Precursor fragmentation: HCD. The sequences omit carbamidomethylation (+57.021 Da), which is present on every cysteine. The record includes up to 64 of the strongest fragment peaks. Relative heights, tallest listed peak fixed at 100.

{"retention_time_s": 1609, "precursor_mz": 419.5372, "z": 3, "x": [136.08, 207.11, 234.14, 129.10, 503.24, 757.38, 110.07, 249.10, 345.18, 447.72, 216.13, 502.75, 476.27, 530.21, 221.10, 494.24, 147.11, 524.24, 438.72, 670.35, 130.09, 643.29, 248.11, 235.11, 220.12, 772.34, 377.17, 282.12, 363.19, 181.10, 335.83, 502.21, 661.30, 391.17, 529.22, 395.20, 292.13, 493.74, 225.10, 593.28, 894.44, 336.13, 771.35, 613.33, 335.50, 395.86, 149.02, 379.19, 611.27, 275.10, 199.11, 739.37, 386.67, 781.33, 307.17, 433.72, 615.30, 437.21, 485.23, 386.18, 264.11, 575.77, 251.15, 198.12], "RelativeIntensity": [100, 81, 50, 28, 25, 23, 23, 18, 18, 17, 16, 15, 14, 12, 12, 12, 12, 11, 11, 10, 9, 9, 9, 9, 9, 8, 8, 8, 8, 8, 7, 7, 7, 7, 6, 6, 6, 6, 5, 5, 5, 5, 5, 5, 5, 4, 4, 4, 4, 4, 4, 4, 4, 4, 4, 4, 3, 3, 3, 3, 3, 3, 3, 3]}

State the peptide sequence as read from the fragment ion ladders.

With m/z 419.5372 and charge 3+, the precursor has a neutral mass of 1255.590 Da.

Series: y; read from: C-terminus; start: water plus a proton (19.018):
y1 147.11: +128.09 = K
y2 234.14: +87.03 = S
y3 363.19: +129.05 = E
y4 476.27: +113.08 = L/I
y5 613.33: +137.06 = H
y6 670.35: +57.02 = G
y7 757.38: +87.03 = S
y8 894.44: +137.06 = H
Delta (MH+ - last y): 362.16 = a gap of unknown composition

b ladder from the N-terminus, baseline proton = 1.007:
b2 235.11: +234.10 = maybe A + Y, or F + S, or H + P; order not shown
b ion 781.33: +546.22 = a gap of unknown composition

Given the precursor mass, the b ion at 235.11 and the y ion at 894.44 break bonds that are 128.05 apart: Q

That gives (234.10 Da)QHSGHLESK; these steps do not settle the rest. L is written for L/I.

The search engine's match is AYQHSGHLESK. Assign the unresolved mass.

AY weighs 234.100, for the gap of 234.10.
Whole peptide: calculated 1255.595 Da, measured 1255.590.

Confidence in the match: 99%
Fragment matches:
| m/z | ion |
|---|---|
| 147.11 | y1 |
| 234.14 | y2 |
| 363.19 | y3 |
| 476.27 | y4 |
| 613.33 | y5 |
| 307.17 | y5^2 |
| 670.35 | y6 |
| 757.38 | y7 |
| 379.19 | y7^2 |
| 894.44 | y8 |
| 593.28 | y10^2 |
| 395.86 | y10^3 |
| 235.11 | b2 |
| 781.33 | b7 |
| 391.17 | b7^2 |
| 129.10 | y1-H2O |
| 130.09 | y1-NH3 |
| 216.13 | y2-H2O |
| 345.18 | y3-H2O |
| 739.37 | y7-H2O |
| 502.75 | y9-H2O^2 |
| 503.24 | y9-NH3^2 |
| 207.11 | a2 |
| 225.10 | internal HS |
| 251.15 | internal HL |
| 264.11 | internal HSG-H2O |
| 282.12 | internal HSG |
| 292.13 | internal YQ |
| 395.20 | internal SGHL |
| 437.21 | internal GHLE |
| 110.07 | Imm-H |
| 136.08 | Imm-Y |